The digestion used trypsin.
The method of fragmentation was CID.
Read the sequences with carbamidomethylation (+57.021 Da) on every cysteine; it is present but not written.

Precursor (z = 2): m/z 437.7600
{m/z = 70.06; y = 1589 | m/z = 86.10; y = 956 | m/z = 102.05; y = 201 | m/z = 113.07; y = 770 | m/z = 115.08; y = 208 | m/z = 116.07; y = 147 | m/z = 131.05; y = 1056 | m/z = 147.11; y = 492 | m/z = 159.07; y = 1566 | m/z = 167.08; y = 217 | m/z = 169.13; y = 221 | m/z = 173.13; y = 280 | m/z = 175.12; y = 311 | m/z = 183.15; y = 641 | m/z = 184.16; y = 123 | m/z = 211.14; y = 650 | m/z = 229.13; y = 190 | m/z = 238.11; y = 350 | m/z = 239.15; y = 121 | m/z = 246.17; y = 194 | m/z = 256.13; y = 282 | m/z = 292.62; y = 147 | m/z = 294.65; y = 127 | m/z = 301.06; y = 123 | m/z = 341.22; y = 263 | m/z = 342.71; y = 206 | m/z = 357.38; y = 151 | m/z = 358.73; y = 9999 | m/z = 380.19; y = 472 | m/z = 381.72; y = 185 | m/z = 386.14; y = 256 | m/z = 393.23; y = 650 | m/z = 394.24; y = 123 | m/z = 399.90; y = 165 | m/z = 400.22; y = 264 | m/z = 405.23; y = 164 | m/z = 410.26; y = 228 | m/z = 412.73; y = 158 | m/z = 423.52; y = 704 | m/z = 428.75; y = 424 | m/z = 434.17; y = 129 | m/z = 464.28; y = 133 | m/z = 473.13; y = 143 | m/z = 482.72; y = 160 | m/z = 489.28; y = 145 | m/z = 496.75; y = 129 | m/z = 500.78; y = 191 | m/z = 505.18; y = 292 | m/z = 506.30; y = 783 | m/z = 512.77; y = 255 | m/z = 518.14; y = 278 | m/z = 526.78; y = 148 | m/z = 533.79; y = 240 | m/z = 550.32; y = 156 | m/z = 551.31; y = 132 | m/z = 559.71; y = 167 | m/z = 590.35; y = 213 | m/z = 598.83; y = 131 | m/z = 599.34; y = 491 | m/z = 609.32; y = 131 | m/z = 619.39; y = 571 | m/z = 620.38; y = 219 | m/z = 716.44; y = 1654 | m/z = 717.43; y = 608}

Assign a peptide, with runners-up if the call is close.
GTPLLFAR
Probability correct: 99%

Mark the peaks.
70.06 is immonium P; 86.10 is immonium L/I; 159.07 is b2; 175.12 is y1; 183.15 is PL-CO internal; 211.14 is PL internal; 229.13 is y2-NH3; 256.13 is b3; 358.73 is y6^2; 393.23 is y3; 464.28 is b5-H2O; 489.28 is y4-NH3; 506.30 is y4; 619.39 is y5; 716.44 is y6

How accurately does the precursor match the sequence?
Theory gives m/z 437.7609; the error is then -2.0 ppm.

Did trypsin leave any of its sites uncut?
None were missed.

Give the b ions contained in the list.
b2 and b3.